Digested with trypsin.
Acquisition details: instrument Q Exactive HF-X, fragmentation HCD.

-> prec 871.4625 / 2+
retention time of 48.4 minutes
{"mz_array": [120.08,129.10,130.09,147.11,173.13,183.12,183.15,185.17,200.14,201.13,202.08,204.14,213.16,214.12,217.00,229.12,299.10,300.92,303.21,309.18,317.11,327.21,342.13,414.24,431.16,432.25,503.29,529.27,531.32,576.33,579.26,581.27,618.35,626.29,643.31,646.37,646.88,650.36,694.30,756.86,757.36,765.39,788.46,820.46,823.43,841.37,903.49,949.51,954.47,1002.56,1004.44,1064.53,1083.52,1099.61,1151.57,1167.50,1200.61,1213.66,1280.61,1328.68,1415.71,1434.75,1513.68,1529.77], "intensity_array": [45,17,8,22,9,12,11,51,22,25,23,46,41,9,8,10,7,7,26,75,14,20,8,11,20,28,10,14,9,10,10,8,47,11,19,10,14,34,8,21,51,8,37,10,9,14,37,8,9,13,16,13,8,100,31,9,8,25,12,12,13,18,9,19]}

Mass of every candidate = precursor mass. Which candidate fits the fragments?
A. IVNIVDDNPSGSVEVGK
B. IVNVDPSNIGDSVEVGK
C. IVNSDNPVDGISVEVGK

It's C: IVNSDNPVDGISVEVGK.

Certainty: 99%
Peaks accounted for:
y1 147.11
y2 204.14
y3 303.21
y4 432.25
y5 531.32
y6 618.35
y8 788.46
y9 903.49
y10 1002.56
y11 1099.61
y12 1213.66
y13 1328.68
y14 1415.71
y15 1529.77
y15 2+ 765.39
b2 213.16
b3 327.21
b4 414.24
b5 529.27
b6 643.31
b9 954.47
y1-H2O 129.10
y1-NH3 130.09
b6-NH3 626.29
a2 185.17
IS-CO internal 173.13
IS-H2O internal 183.12
IS internal 201.13
NS internal 202.08
VN internal 214.12
VE internal 229.12
NSD-H2O internal 299.10
NSD internal 317.11
NSDN internal 431.16